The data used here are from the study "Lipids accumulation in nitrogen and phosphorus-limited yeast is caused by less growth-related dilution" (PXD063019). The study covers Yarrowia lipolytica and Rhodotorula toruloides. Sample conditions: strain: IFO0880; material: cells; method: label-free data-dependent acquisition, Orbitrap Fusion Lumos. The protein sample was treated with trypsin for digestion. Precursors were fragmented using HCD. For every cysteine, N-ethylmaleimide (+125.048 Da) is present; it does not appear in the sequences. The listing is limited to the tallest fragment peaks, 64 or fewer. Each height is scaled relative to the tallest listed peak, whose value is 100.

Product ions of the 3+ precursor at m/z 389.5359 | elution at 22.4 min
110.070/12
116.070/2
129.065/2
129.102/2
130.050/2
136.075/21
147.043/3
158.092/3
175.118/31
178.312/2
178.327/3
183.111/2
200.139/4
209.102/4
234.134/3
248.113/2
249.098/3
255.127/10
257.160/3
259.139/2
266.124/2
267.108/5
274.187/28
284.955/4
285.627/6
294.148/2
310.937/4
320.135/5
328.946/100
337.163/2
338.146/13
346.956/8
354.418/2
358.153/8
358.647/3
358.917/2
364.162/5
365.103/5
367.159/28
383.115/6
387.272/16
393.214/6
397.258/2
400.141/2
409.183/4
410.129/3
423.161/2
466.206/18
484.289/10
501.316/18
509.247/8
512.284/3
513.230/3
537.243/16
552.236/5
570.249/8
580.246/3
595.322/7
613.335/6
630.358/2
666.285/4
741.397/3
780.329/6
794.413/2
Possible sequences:
1. AEHAGAENLVR (secure)
Modified residues: none
Molecular formula: C48H79N17O17
Calculated monoisotopic mass: 1165.5840 Da
Bonds covered: 8 of 10
Measured neutral mass: 1165.586 Da
What each peak is: imm H = 110.070; y1-17 = 158.092; y1 = 175.118; y2-17 = 257.160; int. HAG = 266.124; y2 = 274.187; b3-18 = 320.135; int. HAGA = 337.163; b3 = 338.146; y3 = 387.272; b4 = 409.183; b5 = 466.206; y4-17 = 484.289; y4 = 501.316; a6 = 509.247; b6 = 537.243; y5-17 = 613.335; y5 = 630.358; b7 = 666.285; y7-17 = 741.397; b8 = 780.329